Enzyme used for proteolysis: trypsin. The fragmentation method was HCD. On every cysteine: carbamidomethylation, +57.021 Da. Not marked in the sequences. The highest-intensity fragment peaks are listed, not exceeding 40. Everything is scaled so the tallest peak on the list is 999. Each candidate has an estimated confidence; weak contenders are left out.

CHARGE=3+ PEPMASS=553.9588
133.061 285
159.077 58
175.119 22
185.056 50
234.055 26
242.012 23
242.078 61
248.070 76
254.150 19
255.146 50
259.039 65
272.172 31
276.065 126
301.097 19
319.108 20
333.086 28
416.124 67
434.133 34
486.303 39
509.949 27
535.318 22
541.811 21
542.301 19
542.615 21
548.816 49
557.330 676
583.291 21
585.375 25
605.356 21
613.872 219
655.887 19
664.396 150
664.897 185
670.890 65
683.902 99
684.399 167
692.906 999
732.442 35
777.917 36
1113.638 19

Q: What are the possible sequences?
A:
1. DCGTLPNR[Methyl]FVITPR | firm, 99%

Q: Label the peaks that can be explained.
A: {"692.906": "y12++", "557.330": "y9++", "613.872": "y10++", "664.897": "y11++ M+1", "684.399": "y12-NH3++", "664.396": "y11++", "276.065": "b2", "683.902": "y12-H2O++", "248.070": "a2", "416.124": "b4-H2O", "159.077": "int. GT", "255.146": "y2-NH3", "548.816": "y9-NH3++", "486.303": "y4", "732.442": "y6", "434.133": "b4", "272.172": "y2", "333.086": "b3", "585.375": "y5", "175.119": "y1", "605.356": "y10-NH3++", "319.108": "int. CGT", "301.097": "int. CGT-H2O", "655.887": "y11-NH3++"}

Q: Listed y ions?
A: y1, y2, y4, y5, y6, y9, y10, y11 and y12.